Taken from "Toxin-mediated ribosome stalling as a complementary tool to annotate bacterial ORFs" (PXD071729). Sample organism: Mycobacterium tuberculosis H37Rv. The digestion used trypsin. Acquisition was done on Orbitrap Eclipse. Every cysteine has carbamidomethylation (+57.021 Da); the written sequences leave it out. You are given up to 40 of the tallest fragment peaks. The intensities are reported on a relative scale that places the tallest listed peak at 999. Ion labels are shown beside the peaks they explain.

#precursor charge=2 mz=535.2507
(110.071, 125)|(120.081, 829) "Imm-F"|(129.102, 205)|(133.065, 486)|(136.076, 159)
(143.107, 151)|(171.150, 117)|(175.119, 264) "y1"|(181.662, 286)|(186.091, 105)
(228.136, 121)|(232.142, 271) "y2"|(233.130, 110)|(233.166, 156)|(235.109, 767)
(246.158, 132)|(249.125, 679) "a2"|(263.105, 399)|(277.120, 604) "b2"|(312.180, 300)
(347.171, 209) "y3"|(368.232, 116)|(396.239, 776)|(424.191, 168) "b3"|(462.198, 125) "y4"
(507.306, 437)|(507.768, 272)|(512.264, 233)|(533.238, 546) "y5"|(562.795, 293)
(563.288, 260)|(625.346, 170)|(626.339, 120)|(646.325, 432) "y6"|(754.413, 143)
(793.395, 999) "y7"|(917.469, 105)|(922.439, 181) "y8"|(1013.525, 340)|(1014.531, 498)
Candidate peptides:
  FEFLADDGR, almost certain, 99%
Mods: none; Formula: C48H68N12O16; Error: -0.7 ppm; Cleavages seen: 8 of 8; Residues the ladder does not order: none